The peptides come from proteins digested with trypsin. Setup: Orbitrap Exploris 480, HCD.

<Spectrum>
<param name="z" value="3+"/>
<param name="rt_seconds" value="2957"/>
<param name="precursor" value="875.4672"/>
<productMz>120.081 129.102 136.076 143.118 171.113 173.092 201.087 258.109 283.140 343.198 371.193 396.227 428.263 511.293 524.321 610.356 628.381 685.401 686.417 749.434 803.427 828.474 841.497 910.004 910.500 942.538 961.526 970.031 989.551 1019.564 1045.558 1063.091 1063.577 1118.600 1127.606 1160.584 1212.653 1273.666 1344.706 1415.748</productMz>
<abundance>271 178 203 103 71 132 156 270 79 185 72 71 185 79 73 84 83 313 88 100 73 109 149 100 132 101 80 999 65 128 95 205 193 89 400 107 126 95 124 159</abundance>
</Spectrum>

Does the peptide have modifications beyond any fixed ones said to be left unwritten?
No, none to report.

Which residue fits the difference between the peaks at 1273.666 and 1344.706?
With a residue mass of 71.037, alanine (A) matches the gap of 71.040.

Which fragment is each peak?
129.102 y1-H2O; 143.118 internal GI-CO; 171.113 internal GI; 173.092 a2; 201.087 b2; 258.109 b3; 283.140 internal PAN; 343.198 a4; 371.193 b4; 396.227 internal PANL; 524.321 internal PANLK; 803.427 y7; 961.526 y18-NH3++; 970.031 y18++; 1019.564 y19++; 1045.558 y9; 1063.091 y20++; 1118.600 y21-H2O++; 1127.606 y21++; 1160.584 y10; 1212.653 y23++; 1273.666 y11; 1344.706 y12; 1415.748 y13

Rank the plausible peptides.
1. AEGIESVPANLKAALDELENNSVLK: secure, 99%

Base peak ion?
At m/z 970.031: y18++, corresponding to the last 18 residues (PANLKAALDELENNSVLK), charge 2+.